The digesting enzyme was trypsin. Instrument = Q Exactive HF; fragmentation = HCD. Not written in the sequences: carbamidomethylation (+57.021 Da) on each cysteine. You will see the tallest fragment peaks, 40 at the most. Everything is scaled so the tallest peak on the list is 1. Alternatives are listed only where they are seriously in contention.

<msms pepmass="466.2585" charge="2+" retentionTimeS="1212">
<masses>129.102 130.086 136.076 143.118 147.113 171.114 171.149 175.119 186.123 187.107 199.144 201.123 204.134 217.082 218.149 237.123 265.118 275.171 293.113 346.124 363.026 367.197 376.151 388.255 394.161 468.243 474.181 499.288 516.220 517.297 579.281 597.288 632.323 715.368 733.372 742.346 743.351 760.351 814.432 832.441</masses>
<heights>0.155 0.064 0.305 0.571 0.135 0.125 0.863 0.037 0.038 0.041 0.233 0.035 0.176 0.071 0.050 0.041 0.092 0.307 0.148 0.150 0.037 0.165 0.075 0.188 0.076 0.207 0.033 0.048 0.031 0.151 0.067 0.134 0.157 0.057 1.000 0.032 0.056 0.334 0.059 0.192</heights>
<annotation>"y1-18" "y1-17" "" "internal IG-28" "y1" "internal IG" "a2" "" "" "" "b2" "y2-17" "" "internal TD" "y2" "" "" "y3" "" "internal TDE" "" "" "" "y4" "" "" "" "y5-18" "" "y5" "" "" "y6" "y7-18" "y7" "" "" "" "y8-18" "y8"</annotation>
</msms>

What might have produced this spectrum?
VVTDEIGAK (prob. 99%)

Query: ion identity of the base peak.
Ion: y7. m/z: 733.372. Corresponds to the last 7 residues (TDEIGAK), charge 1+.